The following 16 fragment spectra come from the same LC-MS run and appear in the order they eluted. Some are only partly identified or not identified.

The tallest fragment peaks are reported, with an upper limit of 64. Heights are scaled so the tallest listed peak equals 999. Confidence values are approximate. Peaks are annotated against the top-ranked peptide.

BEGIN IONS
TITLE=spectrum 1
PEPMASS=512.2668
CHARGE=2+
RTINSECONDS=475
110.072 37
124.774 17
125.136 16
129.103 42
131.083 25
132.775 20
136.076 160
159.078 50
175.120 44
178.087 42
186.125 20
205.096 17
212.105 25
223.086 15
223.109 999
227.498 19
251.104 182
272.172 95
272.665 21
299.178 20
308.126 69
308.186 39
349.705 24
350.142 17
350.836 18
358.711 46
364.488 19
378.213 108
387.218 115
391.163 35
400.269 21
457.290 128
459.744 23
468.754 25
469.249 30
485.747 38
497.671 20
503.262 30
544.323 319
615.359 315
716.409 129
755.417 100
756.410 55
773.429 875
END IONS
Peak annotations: a2 at 223.109, y8 at 773.429, y5 at 544.323, y6 at 615.359, b2 at 251.104, imm. Y at 136.076, y7 at 716.409, y4 at 457.290, y8^2+ at 387.218, y8-H2O^2+ at 378.213, y8-H2O at 755.417, y2 at 272.172, b3 at 308.126, y8-NH3 at 756.410, int GT at 159.078, y7^2+ at 358.711, y1 at 175.120, y6^2+ at 308.186, b4-H2O at 391.163, prec-H2O^2+ at 503.262, int GT-CO at 131.083, y9^2+ at 468.754, y7-H2O^2+ at 349.705, y9-H2O^2+ at 459.744, y5^2+ at 272.665, y3 at 400.269, int GK at 186.125, y6-H2O^2+ at 299.178
Ranking:
- SYGTASGKPR - 99%
Formula: C43H70N14O15; Protein match: Peptidyl-prolyl cis-trans isomerase C, mitochondrial (CPR3, P25719); Termini: one end was not made by the enzyme; Order taken from the database: none

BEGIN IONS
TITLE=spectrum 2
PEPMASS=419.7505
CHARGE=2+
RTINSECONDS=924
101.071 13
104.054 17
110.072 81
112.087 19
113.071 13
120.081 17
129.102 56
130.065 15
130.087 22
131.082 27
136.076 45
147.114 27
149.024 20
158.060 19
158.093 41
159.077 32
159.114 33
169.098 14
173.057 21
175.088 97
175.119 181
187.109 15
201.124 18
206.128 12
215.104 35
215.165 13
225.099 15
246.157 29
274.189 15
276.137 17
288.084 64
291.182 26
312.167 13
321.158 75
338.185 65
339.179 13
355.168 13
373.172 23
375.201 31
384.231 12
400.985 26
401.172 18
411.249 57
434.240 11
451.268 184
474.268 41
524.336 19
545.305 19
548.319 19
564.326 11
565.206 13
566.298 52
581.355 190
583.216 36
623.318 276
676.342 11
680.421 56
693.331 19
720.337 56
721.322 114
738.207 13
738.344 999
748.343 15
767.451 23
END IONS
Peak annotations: y5 at 581.355, y1 at 175.119, imm. H at 110.072, y3 at 411.249, y6 at 680.421, y1-NH3 at 158.093, b2 at 159.077, a2 at 131.082, y5^2+ at 291.182, y7 at 767.451, imm. R-NH3 at 112.087, y4 at 524.336, y2 at 274.189, y7^2+ at 384.231, y5-NH3 at 564.326
Ranking:
- ASVGIHVR - 99%
Formula: C36H63N13O10; Protein match: Octanoyltransferase, mitochondrial (LIP2, Q06005); Termini: one end was not made by the enzyme; Order taken from the database: none

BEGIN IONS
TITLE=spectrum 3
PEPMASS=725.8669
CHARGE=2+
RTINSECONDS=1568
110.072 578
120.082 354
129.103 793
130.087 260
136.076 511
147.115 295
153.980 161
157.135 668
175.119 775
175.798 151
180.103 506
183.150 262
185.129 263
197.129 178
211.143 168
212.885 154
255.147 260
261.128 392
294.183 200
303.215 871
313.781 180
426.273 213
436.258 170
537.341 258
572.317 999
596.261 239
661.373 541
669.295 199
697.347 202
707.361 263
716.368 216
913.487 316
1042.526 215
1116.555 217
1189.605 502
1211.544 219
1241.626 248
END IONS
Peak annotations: y5 at 572.317, y2 at 303.215, y1 at 175.119, y10 at 1189.605, b2 at 261.128, imm. F at 120.082, y8 at 913.487, y9 at 1042.526, b2-CH4SO at 197.129
Ranking:
- IM[+15.9949]FENNIPGDKR via the M+1 peak - 99%
Formula: C62H100N18O20S; Protein match: Small ribosomal subunit protein bS21m (MRP21, P38175); Order taken from the database: I1-M2, N5-I7, P8-D10

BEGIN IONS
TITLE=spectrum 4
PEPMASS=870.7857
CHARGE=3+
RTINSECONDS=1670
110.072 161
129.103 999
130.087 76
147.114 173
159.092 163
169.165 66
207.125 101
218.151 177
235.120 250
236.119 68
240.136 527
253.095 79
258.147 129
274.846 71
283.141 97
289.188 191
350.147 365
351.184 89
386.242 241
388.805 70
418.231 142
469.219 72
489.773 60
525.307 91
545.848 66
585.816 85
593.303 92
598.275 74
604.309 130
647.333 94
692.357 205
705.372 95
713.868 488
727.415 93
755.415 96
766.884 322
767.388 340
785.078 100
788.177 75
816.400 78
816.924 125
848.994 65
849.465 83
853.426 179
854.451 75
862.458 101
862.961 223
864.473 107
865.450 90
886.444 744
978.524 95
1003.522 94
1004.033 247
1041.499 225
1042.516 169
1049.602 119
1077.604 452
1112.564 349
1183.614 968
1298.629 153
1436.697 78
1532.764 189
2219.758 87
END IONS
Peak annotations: y1-H2O at 129.103, y11 at 1183.614, y8 at 886.444, b2-H2O at 240.136, b12^2+ at 713.868, b9 at 1077.604, int PHD at 350.147, y20^2+ at 1112.564, y14^2+ isotope at 767.388, y14^2+ at 766.884, int PH at 235.120, b3 at 386.242, b15^2+ isotope at 862.961, int PMLHNV at 692.357, y3 at 289.188, y14 at 1532.764, y2 at 218.151, y1 at 147.114, imm. W at 159.092, imm. H at 110.072, y12 at 1298.629, y4 at 418.231, y5 at 604.309, b2 at 258.147, a9 at 1049.602, b7 at 864.473, int PH-CO at 207.125, b15^2+ at 862.458, int PGQ at 283.141, b8 at 978.524, b18^2+ at 1003.522, b6 at 727.415, int HD at 253.095, y15^2+ at 816.400, y1-NH3 at 130.087, int PGQW at 469.219
Ranking:
- KEKPMLHNVPHDPSLPGQWEAAK via the M+1 peak - 99%
Formula: C117H181N33O33S; Protein match: Cytochrome c oxidase assembly protein COX20, mitochondrial (COX20, Q04935); Order taken from the database: K1-E2, P4-L6, P10-H11, P13-L15, P16-Q18

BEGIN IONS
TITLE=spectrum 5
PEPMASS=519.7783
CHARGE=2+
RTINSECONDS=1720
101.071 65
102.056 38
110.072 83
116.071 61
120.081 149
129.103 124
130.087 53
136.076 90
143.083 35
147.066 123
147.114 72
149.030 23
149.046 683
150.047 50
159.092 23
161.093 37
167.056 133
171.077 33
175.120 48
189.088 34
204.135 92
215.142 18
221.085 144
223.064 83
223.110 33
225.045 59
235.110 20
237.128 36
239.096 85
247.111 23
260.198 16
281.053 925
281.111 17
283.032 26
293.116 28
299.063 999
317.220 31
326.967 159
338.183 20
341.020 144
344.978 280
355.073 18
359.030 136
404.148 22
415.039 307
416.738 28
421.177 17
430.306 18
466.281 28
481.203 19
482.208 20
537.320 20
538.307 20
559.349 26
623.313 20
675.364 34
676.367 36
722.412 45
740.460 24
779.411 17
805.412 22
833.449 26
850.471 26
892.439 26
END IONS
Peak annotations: y1-H2O at 129.103, y2 at 204.135, imm. Y at 136.076, y1 at 147.114, imm. Q at 101.071, y1-NH3 at 130.087, y6 at 722.412, imm. E at 102.056, a2 at 161.093, b2 at 189.088, b2-H2O at 171.077, y3 at 317.220, y7-H2O^2+ at 416.738, y7-NH3 at 833.449, b8 at 892.439, y7 at 850.471, y5 at 559.349, y4 at 430.306
Ranking:
- STQYELIGK - 90%
Formula: C46H75N11O16; Protein match: Altered inheritance of mitochondria protein 46, mitochondrial (AIM46, P38885); Termini: one end was not made by the enzyme; Order taken from the database: S1-T2

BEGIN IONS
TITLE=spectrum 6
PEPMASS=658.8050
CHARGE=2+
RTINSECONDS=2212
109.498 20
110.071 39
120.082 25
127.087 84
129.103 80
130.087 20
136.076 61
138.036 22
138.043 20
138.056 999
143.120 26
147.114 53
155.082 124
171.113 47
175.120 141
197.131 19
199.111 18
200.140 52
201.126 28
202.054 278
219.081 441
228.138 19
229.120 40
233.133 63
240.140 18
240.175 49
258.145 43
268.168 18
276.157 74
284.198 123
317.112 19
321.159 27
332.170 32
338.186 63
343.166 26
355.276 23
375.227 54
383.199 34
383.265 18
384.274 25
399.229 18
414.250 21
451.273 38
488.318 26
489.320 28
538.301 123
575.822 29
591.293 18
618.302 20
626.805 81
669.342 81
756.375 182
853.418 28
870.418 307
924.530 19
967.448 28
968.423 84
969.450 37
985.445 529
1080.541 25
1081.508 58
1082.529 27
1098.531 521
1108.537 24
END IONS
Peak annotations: y8 at 985.445, y9 at 1098.531, b2 at 219.081, y7 at 870.418, y6 at 756.375, y1 at 175.120, b2-CH4SO at 155.082, y4 at 538.301, y8-NH3 at 968.423, y5 at 669.342, prec-CH4SO^2+ at 626.805, y2 at 338.186, imm. Y at 136.076, y9-NH3 at 1081.508, int LN[+0.9840] at 229.120, y3 at 451.273, int SL at 201.126, y2-NH3 at 321.159, int LN[+0.9840]N at 343.166, int N[+0.9840]NS at 317.112, b3-CH4SO at 268.168
Ranking:
- AM[+15.9949]LN[+0.9840]NSMSLYR - 98%
Formula: C54H89N15O19S2; Protein match: Succinate dehydrogenase [ubiquinone] iron-sulfur subunit, mitochondrial (SDH2, P21801); Order taken from the database: A1-M2

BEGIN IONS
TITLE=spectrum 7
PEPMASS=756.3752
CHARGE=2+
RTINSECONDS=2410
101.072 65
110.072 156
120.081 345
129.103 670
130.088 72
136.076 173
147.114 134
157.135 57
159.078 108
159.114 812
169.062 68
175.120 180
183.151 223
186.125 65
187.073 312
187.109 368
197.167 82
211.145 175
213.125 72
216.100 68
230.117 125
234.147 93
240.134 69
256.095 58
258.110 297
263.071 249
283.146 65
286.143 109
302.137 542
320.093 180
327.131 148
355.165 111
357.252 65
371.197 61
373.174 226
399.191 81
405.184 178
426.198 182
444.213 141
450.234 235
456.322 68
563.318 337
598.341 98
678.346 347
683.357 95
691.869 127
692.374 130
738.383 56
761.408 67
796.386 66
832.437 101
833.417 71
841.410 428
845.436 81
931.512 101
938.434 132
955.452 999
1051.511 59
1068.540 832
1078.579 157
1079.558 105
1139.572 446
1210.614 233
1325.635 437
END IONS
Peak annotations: y1-H2O at 129.103, imm. F at 120.081, b2 at 263.071, b3 at 320.093, imm. Y at 136.076, y9 at 1078.579, imm. H at 110.072, y1 at 147.114, y8 at 931.512, y7 at 832.437, y5 at 598.341, y2 at 234.147, y1-NH3 at 130.088, y6 at 761.408, b3-CH4SO at 256.095
Ranking:
- M[+15.9949]DGIFVAYHNISK via the M+1 peak - 90%
Formula: C68H103N17O20S; Protein match: Putative mitochondrial translation system component PET127 (PET127, P32606); Order taken from the database: M1-D2, H9-I11

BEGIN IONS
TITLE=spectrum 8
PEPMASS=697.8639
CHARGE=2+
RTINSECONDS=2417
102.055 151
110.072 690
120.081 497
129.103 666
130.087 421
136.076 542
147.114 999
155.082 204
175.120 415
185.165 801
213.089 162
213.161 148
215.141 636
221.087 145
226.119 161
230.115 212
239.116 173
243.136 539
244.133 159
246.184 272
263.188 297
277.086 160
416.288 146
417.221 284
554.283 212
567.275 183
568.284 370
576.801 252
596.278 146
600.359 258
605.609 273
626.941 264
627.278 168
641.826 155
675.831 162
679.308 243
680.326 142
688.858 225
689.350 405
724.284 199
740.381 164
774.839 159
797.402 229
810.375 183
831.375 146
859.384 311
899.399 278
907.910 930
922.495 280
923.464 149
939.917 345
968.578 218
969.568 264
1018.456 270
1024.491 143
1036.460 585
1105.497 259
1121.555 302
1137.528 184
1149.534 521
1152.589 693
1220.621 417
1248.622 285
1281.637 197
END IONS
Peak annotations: y1 at 147.114, y11 at 1152.589, y1-H2O at 129.103, a2 at 215.141, b10 at 1036.460, b2 at 243.136, b11 at 1149.534, y1-NH3 at 130.087, a12 at 1220.621, prec-NH3^2+ at 689.350, y11-NH3^2+ at 568.284, a11 at 1121.555, b12 at 1248.622, y9 at 922.495, y2 at 246.184, b10-H2O at 1018.456, y11^2+ at 576.801, prec-H2O^2+ at 688.858, b6 at 724.284, y12 at 1281.637, imm. E at 102.055, y4 at 416.288
Ranking:
- LETENDGVVGLVK plus a sodium ion in place of a proton (+21.982 Da), site not determined - 90%
Protein match: Succinate dehydrogenase [ubiquinone] cytochrome b small subunit, mitochondrial (SDH4, P37298)

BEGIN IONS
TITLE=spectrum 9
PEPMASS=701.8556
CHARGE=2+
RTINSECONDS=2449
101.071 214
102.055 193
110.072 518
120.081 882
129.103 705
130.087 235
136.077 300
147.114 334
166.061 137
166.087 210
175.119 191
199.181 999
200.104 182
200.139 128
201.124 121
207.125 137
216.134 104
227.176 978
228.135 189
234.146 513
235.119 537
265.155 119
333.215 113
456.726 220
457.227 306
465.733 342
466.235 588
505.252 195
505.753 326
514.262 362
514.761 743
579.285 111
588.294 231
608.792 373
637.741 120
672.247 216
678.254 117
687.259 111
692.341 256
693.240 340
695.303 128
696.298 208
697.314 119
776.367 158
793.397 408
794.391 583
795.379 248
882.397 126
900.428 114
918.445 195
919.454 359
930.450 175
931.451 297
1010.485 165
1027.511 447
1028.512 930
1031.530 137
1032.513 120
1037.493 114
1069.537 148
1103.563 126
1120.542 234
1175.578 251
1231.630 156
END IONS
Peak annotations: imm. F at 120.081, imm. H at 110.072, y11 at 1175.578, b11-H2O at 1120.542, y11^2+ at 588.294, y1 at 166.087, imm. E at 102.055, b2 at 228.135, a2 at 200.139, y2 at 265.155, b10 at 1037.493, y11-H2O^2+ at 579.285
Ranking:
- LNSEALHSNATVF - 40%

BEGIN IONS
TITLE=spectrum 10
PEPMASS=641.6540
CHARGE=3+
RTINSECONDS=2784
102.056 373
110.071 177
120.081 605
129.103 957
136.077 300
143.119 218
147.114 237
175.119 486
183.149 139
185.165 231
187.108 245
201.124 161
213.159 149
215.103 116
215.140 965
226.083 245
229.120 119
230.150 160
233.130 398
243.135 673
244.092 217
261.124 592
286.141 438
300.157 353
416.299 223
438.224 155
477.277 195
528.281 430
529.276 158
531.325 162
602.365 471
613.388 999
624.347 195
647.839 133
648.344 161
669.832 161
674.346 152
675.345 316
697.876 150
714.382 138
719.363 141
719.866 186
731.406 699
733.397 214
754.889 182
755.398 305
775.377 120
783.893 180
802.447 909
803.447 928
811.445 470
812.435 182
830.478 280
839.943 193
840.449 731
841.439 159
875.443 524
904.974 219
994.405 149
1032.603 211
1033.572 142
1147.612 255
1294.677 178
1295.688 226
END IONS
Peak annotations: y15^2+ at 840.449, y6 at 731.406, y1 at 175.119, y5 at 602.365, a1 at 102.056, int VEA at 300.157, y7 at 830.478, b2-H2O at 226.083, y3 at 416.299, b2 at 244.092, y13^2+ isotope at 719.866, y14^2+ at 783.893, y4 at 531.325, y12^2+ at 669.832, b9 at 994.405, y13^2+ at 719.363, y6-NH3 at 714.382, y14-NH3^2+ at 775.377
Ranking:
- ENLEVSGENVVEADLKR + a sodium ion in place of a proton (+21.982 Da) (site open) - 90%
Protein match: Cytochrome b-c1 complex subunit 2, mitochondrial (QCR2, P07257)

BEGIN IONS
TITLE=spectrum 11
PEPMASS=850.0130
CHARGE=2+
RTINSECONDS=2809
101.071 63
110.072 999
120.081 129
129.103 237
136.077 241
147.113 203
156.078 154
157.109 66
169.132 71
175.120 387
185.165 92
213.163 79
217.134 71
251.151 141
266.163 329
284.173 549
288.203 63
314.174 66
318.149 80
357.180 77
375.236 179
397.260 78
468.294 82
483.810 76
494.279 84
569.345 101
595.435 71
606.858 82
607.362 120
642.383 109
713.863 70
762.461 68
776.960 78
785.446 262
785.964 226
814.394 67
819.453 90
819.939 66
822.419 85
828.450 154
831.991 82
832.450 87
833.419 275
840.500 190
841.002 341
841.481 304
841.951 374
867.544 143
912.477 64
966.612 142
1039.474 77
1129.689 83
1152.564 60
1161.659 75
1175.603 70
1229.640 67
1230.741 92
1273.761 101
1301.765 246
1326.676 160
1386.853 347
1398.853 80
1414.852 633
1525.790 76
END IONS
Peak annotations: imm. H at 110.072, b13 at 1414.852, y2 at 284.173, a13 at 1386.853, prec-NH3^2+ at 841.002, y2-H2O at 266.163, b12 at 1301.765, imm. Y at 136.077, y1-H2O at 129.103, y1 at 147.113, prec-H2O^2+ at 840.500, b8 at 867.544, b9 at 966.612, int LH at 251.151, b11-NH3^2+ at 607.362, b12-H2O^2+ at 642.383, y5 at 569.345, b11 at 1230.741, int LV-CO at 185.165, b10 at 1129.689, y4 at 468.294, b11-H2O^2+ at 606.858, int LV at 213.163, y3 at 397.260, b9^2+ at 483.810, b5 at 595.435, y14-H2O^2+ at 762.461, imm. Q at 101.071
Ranking:
- RLVLLSGQVYTALHK via the M+1 peak - 99%
Formula: C78H132N22O20; Protein match: 2-oxoglutarate dehydrogenase, mitochondrial (KGD1, P20967); Order taken from the database: R1-L5, S6-Q8

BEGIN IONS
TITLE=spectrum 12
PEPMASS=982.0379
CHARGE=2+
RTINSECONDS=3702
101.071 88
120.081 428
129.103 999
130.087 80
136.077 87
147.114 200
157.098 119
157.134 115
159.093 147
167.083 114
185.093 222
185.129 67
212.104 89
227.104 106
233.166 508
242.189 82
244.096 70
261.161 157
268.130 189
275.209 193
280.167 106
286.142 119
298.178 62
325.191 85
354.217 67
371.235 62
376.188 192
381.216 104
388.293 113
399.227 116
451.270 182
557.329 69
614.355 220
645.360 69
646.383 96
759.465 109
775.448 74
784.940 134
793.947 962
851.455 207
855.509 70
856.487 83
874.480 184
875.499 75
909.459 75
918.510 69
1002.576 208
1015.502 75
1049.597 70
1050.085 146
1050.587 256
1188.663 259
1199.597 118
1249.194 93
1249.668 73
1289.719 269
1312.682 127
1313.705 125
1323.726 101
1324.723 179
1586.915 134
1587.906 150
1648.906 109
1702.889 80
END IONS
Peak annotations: y1-H2O at 129.103, y13^2+ at 793.947, a2 at 233.166, imm. F at 120.081, y10 at 1289.719, y9 at 1188.663, int PS at 185.093, y8 at 1002.576, y14^2+ at 851.455, y1 at 147.114, y2 at 275.209, b3 at 376.188, y7 at 874.480, b2 at 261.161, imm. W at 159.093, y13-H2O^2+ at 784.940, int PS-CO at 157.098, int PSLT at 399.227, int PS-H2O at 167.083, y3 at 388.293, y6 at 759.465, int PSL-H2O at 280.167, y5 at 646.383, y7-H2O at 856.487, int LK at 242.189, y1-NH3 at 130.087, y10^2+ at 645.360, int PSL at 298.178
Ranking:
- FIDPSLTWKDIEELKK via the M+1 peak - 99%
Formula: C92H144N20O27; Protein match: L-lactate dehydrogenase (cytochrome) (CYB2, P00175); Order taken from the database: F1-I2, P4-L6

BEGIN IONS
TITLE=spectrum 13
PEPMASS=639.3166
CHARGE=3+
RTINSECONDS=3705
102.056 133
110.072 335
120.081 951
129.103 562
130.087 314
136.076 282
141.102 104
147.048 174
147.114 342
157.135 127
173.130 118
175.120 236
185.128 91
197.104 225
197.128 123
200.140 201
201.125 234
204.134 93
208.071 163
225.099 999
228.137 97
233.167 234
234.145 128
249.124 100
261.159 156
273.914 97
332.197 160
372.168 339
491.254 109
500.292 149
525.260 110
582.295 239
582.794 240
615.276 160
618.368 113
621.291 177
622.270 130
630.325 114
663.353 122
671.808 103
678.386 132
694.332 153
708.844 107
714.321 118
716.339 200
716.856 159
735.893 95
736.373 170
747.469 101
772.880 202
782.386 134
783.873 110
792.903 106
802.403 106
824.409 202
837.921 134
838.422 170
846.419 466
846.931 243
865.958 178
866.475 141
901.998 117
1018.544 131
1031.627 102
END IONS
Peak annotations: b2 at 225.099, imm. F at 120.081, y1-H2O at 129.103, y16^2+ at 846.419, y1 at 147.114, b3 at 372.168, imm. H at 110.072, y1-NH3 at 130.087, a2 at 197.104, y15^2+ at 772.880, y14^2+ at 716.339, y16-NH3^2+ isotope at 838.422, y4 at 332.197, y3 at 261.159, y16-NH3^2+ at 837.921, int IA-CO at 157.135, b14-H2O^2+ at 783.873, b7-H2O at 802.403, int FT at 249.124, y2 at 204.134, int IA at 185.128
Ranking:
- SHFLFTSDNGLITIAGGK + a calcium ion in place of two protons (+37.947 Da) (site open) - 40%

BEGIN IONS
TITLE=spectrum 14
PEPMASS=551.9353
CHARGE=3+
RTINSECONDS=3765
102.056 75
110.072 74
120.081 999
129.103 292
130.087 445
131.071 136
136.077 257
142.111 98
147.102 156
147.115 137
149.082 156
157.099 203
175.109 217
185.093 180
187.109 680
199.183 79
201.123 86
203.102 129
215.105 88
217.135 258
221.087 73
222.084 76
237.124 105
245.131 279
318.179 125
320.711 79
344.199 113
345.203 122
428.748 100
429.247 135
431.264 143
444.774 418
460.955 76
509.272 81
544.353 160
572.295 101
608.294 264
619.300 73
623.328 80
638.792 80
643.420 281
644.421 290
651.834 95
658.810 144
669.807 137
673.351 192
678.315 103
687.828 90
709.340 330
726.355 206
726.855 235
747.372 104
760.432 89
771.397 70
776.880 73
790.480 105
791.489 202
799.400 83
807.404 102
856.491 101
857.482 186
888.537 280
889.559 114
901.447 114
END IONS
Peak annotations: imm. F at 120.081, b14^2+ at 709.340, y14^2+ isotope at 726.855, a2 at 175.109, y14^2+ at 726.355, b2-H2O at 185.093, y13^2+ at 669.807, b2 at 203.102, y2 at 237.124, imm. H at 110.072, y15^2+ at 776.880
Ranking:
- TTLSSTHGPGIVIDFA plus a calcium ion in place of two protons (+37.947 Da), site not determined - 35%

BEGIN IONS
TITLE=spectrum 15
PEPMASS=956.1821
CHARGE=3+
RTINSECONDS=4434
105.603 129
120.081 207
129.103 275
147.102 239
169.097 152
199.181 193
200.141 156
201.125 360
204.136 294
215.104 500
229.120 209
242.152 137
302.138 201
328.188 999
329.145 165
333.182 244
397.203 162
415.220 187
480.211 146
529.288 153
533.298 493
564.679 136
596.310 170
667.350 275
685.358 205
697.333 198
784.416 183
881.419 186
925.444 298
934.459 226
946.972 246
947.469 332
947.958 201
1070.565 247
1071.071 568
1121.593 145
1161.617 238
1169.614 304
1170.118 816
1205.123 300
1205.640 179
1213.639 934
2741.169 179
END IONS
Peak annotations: b3 at 328.188, y22^2+ at 1213.639, y21^2+ at 1170.118, y19^2+ at 1071.071, b2 at 215.104, y5 at 533.298, int IS at 201.125, y22-NH3^2+ at 1205.123, y2 at 204.136, y1-H2O at 129.103, y3 at 333.182, y21-NH3^2+ at 1161.617, int DL at 229.120, y4-NH3 at 415.220, y10-H2O^2+ at 529.288, y20^2+ at 1121.593
Ranking:
- VDLISPTPELDLNRLDLVNTN[+0.9840]TVEGK - 50%
- VDLISPTPELDLN[+0.9840]RLDLVNTNTVEGK - 15%
- VDLISPTPELDLNRLDLVN[+0.9840]TNTVEGK - 15%
The fragments leave the site open.
Protein match: Large ribosomal subunit protein uL4m (YML6, P51998)

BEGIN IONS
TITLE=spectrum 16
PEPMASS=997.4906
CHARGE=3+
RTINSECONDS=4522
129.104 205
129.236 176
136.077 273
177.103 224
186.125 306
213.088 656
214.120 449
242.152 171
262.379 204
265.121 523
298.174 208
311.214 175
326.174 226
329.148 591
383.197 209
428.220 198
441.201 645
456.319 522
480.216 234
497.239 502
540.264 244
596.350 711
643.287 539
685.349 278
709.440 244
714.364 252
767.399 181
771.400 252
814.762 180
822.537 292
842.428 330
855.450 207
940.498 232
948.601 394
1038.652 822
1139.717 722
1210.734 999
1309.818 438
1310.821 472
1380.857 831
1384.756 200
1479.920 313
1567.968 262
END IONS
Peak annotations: b2 at 265.121, imm. Y at 136.077, y5^2+ at 326.174, y6^2+ at 383.197, y15^2+ at 855.450
Ranking:
- TYDEVDVSKGWKYPAGILDSNEAYLR via the M+1 peak - 25%
- TYDEVDVSKGWKYPAGILDSN[+0.9840]EAYLR - 25%
The 1 Da shift has two readings: isotope or deamidation.

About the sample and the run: The analysed material came from Saccharomyces cerevisiae. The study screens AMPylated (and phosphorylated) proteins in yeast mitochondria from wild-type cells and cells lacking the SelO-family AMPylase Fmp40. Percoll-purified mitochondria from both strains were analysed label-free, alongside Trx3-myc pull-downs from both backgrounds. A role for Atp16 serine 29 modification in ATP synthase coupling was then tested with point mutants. Sample details: material: mitochondria; genotype: fmp40 deletion; method: Orbitrap Exploris 480, DDA positive mode. Protease: trypsin. Fragmentation: HCD.